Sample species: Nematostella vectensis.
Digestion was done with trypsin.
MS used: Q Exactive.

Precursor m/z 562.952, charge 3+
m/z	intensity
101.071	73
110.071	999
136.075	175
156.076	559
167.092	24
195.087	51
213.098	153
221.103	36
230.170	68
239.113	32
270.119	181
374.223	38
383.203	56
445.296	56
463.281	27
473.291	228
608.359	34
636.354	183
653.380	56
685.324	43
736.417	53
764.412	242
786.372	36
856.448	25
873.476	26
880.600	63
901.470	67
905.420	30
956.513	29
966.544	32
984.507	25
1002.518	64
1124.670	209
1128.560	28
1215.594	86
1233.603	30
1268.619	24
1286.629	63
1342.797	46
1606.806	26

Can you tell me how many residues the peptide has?
15 residues long.

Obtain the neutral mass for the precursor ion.
The neutral mass is 1685.834 Da, from (m/z − 1.00728) × 3.

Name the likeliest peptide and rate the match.
(+229.16)-SGVYQHTSGSALGGH (99%)

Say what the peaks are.
imm Q at 101.071, imm H at 110.071, imm Y at 136.075, y1 at 156.076, y2-H2O at 195.087, y2 at 213.098, internal-HT-H2O at 221.103, intact tag at 230.170, internal-HT at 239.113, y3 at 270.119, b2 at 374.223, y4 at 383.203, a3 at 445.296, b3 at 473.291, a4 at 608.359, b4 at 636.354, y8 at 685.324, a5 at 736.417, b5 at 764.412, y9 at 786.372, a6 at 873.476, b6 at 901.470, y10-H2O at 905.420, b7-H2O at 984.507, b7 at 1002.518, b9-H2O at 1128.560, b10-H2O at 1215.594, b10 at 1233.603, b11-H2O at 1286.629

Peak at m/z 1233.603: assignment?
The peak at m/z 1233.603 belongs to b10, i.e. the first 10 residues (SGVYQHTSGS), charge 1+.